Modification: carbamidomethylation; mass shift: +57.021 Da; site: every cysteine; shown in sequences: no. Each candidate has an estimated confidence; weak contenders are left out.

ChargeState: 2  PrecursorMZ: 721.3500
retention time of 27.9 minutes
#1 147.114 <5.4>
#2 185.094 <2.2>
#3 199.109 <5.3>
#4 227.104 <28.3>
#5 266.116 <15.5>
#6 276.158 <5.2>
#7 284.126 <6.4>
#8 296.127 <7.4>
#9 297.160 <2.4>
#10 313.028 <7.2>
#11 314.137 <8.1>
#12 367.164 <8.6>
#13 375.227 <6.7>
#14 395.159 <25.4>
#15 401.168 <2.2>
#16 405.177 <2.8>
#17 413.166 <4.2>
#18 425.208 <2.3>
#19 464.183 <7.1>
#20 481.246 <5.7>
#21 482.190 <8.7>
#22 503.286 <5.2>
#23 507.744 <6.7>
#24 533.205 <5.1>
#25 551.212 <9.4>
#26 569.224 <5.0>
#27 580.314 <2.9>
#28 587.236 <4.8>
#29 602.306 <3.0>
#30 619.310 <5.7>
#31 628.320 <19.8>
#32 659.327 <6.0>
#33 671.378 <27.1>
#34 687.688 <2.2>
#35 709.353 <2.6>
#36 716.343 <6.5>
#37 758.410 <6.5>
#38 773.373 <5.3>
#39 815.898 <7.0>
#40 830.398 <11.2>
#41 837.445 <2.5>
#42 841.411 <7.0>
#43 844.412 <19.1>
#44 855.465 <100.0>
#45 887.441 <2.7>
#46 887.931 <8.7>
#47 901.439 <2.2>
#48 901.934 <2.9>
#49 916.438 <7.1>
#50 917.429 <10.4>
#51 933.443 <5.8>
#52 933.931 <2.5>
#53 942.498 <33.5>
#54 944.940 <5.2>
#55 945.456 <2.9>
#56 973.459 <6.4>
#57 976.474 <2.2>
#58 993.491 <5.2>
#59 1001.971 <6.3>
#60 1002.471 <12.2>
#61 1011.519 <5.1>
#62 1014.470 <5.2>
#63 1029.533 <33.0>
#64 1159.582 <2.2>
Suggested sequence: EGPESSPSPAGAVEK
How sure: 0.99
Alternatives: none
Precursor mass error: +8.5 ppm; Matched intensity: 65%; Cleavages seen: 11 of 14; Protein: Killer cell lectin-like receptor subfamily G member 2 (KLRG2, A4D1S0); Protein positions: 42-56; Neutral mass: 1440.685 Da; Order not fixed by the main ion series: E1-G2, P9-A10, G11-A12
Peak labels:
#1 147.114 <5.4> = y1
#2 185.094 <2.2> = internal SP
#3 199.109 <5.3> = internal PE-CO
#4 227.104 <28.3> = internal PE
#5 266.116 <15.5> = b3-H2O
#6 276.158 <5.2> = y2
#7 284.126 <6.4> = b3
#8 296.127 <7.4> = internal PES-H2O
#9 297.160 <2.4> = internal PAGA
#10 313.028 <7.2> = ?
#11 314.137 <8.1> = internal PES
#12 367.164 <8.6> = ?
#13 375.227 <6.7> = y3
#14 395.159 <25.4> = b4-H2O
#15 401.168 <2.2> = internal PESS
#16 405.177 <2.8> = ?
#17 413.166 <4.2> = b4
#18 425.208 <2.3> = ?
#19 464.183 <7.1> = ?
#20 481.246 <5.7> = internal PSPAGA
#21 482.190 <8.7> = b5-H2O
#22 503.286 <5.2> = y5
#23 507.744 <6.7> = ?
#24 533.205 <5.1> = ?
#25 551.212 <9.4> = ?
#26 569.224 <5.0> = b6-H2O
#27 580.314 <2.9> = ?
#28 587.236 <4.8> = b6
#29 602.306 <3.0> = ?
#30 619.310 <5.7> = y13-H2O^2+
#31 628.320 <19.8> = y13^2+
#32 659.327 <6.0> = ?
#33 671.378 <27.1> = y7
#34 687.688 <2.2> = ?
#35 709.353 <2.6> = ?
#36 716.343 <6.5> = ?
#37 758.410 <6.5> = y8
#38 773.373 <5.3> = ?
#39 815.898 <7.0> = ?
#40 830.398 <11.2> = ?
#41 837.445 <2.5> = y9-H2O
#42 841.411 <7.0> = ?
#43 844.412 <19.1> = ?
#44 855.465 <100.0> = y9
#45 887.441 <2.7> = ?
#46 887.931 <8.7> = ?
#47 901.439 <2.2> = ?
#48 901.934 <2.9> = ?
#49 916.438 <7.1> = ?
#50 917.429 <10.4> = ?
#51 933.443 <5.8> = ?
#52 933.931 <2.5> = ?
#53 942.498 <33.5> = y10
#54 944.940 <5.2> = ?
#55 945.456 <2.9> = ?
#56 973.459 <6.4> = ?
#57 976.474 <2.2> = ?
#58 993.491 <5.2> = ?
#59 1001.971 <6.3> = ?
#60 1002.471 <12.2> = ?
#61 1011.519 <5.1> = y11-H2O
#62 1014.470 <5.2> = ?
#63 1029.533 <33.0> = y11
#64 1159.582 <2.2> = ?

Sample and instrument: Taxonomy: Homo sapiens. The peptide ions were fragmented by HCD.